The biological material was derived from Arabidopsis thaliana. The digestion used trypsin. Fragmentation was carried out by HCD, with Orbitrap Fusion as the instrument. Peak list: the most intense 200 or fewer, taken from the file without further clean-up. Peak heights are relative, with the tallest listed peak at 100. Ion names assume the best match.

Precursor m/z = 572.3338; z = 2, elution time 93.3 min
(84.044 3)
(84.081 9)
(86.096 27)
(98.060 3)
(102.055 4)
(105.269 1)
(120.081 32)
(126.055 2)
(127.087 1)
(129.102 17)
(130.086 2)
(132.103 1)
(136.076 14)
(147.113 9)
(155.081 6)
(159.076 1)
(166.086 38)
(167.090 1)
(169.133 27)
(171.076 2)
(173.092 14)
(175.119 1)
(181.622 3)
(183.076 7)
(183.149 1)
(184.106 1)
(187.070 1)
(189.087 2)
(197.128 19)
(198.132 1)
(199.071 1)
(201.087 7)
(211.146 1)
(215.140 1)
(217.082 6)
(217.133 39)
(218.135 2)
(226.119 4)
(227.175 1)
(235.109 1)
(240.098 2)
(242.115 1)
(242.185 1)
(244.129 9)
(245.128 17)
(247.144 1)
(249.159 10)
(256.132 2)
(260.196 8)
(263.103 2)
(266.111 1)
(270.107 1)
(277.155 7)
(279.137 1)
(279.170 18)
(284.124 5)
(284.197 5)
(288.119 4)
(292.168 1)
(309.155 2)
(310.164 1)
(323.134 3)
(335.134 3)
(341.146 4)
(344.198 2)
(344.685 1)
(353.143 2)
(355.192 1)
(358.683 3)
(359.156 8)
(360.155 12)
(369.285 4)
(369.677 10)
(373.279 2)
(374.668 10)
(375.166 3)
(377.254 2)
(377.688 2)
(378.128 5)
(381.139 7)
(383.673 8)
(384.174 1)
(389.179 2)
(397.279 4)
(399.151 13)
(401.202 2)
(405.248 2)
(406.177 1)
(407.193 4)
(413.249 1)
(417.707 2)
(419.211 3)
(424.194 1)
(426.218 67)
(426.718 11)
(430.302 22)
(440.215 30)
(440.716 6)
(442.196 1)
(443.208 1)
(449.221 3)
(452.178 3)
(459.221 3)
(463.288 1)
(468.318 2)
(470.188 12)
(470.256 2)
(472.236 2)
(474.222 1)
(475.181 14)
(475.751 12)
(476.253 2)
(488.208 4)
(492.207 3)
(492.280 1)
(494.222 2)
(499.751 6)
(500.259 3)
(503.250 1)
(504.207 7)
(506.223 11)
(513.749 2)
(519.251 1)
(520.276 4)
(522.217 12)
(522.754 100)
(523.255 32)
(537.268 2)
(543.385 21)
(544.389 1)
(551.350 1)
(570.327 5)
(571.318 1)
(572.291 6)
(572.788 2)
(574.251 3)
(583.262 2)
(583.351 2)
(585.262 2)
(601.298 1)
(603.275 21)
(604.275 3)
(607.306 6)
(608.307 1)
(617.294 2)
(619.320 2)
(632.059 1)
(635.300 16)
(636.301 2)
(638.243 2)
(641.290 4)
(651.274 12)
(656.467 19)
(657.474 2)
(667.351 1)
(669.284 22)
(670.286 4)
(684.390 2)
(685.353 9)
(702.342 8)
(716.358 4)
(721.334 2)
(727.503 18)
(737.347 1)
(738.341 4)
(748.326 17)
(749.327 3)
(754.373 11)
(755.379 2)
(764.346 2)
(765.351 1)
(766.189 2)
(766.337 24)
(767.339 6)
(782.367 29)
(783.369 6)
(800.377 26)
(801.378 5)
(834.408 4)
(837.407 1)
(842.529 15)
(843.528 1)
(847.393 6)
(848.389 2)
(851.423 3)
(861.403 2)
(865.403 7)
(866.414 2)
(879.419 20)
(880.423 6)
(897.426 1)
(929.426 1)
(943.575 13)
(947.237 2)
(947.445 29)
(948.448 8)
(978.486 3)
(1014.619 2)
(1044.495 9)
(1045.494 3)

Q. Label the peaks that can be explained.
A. y1+ +K 147.11 | y2+ +I 260.20 | y3+ +L 373.28 | y4+ +G 430.30 | y5+ +I 543.39 | y6+ +L 656.47 | y7+ +A 727.50 | y8+ +D 842.53 | y9+ +T 943.58 | y10+ +A 1014.62 | b2+ +EA 201.09 | y1-H2O+ 129.10 | y1-NH3+ 130.09 | y2-H2O+ 242.19 | y9-H2O++ 463.29 | b2-H2O+ 183.08 | b3-H2O+ 284.12 | b4-H2O+ 399.15 | b5-H2O+ 470.19 | a1+ 102.06 | a2+ 173.09 | imm E-H2O 84.04 | imm K-NH3 84.08 | imm L/I 86.10 | y5+ iso1 544.39 | y6+ iso1 657.47 | y8+ iso1 843.53

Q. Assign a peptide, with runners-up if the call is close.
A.
  EATDALIGLIK, 99%

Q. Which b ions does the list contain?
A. b2.

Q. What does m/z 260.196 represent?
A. m/z 260.196 is labelled y2+, which refers to the last 2 residues (IK), charge 1+.

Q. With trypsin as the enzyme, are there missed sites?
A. No.